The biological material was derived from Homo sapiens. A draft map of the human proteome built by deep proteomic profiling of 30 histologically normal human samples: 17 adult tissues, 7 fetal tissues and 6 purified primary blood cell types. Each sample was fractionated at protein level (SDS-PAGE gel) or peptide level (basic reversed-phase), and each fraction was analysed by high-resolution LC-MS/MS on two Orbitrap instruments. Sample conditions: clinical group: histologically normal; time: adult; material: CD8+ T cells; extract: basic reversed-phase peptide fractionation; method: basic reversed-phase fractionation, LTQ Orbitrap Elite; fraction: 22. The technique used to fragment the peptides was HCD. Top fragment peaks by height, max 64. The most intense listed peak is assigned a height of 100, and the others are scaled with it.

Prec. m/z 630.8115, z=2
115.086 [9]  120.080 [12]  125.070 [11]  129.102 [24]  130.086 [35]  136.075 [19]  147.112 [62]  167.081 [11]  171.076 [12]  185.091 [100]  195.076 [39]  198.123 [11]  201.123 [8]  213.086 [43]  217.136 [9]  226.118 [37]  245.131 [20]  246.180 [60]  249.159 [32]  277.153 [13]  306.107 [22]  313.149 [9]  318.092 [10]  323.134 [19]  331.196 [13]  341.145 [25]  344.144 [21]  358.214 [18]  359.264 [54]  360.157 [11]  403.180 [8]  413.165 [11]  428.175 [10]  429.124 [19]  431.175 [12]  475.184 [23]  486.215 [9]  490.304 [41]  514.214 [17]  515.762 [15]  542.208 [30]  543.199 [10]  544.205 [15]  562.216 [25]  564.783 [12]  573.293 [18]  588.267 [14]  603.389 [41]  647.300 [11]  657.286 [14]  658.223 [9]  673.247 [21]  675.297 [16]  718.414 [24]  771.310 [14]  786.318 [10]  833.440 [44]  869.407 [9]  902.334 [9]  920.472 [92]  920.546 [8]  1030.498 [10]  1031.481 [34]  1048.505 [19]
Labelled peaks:
y1 147.112
y2 246.180
y3 359.264
y4 490.304
y5 603.389
y6 718.414
y7 833.440
y8 920.472
y10^2+ 573.293
b2 213.086
b3 341.145
b4 428.175
b5 543.199
b6 658.223
b7 771.310
y1-H2O 129.102
y1-NH3 130.086
y9-H2O^2+ 515.762
y10-NH3^2+ 564.783
b2-H2O 195.076
b3-H2O 323.134
a2 185.091
a3 313.149
int PQ-CO 198.123
int IM-CO 217.136
int PQ 226.118
int IM 245.131
int SN[Deamidated]D 318.092
int N[Deamidated]DI 344.144
int IML 358.214
int DIM 360.157
int SN[Deamidated]DI 431.175
int N[Deamidated]DIM 475.184
Suggested sequence: DPQSN[Deamidated]DIMLVK [secure, 99%]
Modifications: deamidation on N5 | Formula: C53H89N13O20S | Share of listed intensity explained: 67% | Protein: Granzyme K (GZMK, P49863) | Position in protein: 111-121 | Species: Homo sapiens | Precursor neutral mass: 1259.608 Da